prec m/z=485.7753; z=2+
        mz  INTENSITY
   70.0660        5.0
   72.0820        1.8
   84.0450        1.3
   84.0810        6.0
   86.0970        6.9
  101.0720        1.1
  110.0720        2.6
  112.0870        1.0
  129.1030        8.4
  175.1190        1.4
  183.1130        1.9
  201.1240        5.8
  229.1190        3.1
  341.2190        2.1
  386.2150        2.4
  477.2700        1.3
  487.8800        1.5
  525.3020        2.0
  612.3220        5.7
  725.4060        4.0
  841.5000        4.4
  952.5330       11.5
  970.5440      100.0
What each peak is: y1 +R at 175.1190, y4 +GGP at 386.2150, y8 at 841.5000, b2 +EV at 229.1190, y6-NH3 at 612.3220, y7-NH3 at 725.4060, a2 at 201.1240, prec-NH3++ at 477.2700, prec at 970.5440, Imm-P at 70.0660, Imm-V at 72.0820, Imm-E-H2O at 84.0450, Imm-L/I at 86.0970, Imm-R-NH3 at 112.0870
Putative peptide: EVISRGGPR (confidence 99%)
Chemical formula: C40H71N15O13
Calculated monoisotopic mass: 969.5356 Da
Intensity explained: 80%
Backbone bonds with an ion: 4 of 8
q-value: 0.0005
Protein match: TRIO and F-actin-binding protein (TRIOBP, Q9H2D6)
Protein's organism: Homo sapiens
Precursor neutral mass: 969.536 Da
Residues the ladder does not order: I3-R5, G6-P8

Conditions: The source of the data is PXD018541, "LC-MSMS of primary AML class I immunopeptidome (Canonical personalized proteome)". The sample was obtained from Homo sapiens. The study sought tumor-specific antigens for an anti-leukemia vaccine by deep profiling of MHC class I-presented peptides from primary acute myeloid leukemia samples of 19 patients. Immunopeptidomes were searched against personalized canonical proteomes derived from each patient's RNA sequencing. One patient sample was expanded as a xenograft tumor in immunodeficient mice. Peptides analyzed as is, no protease digest. Mass spectrometer: Q Exactive HF.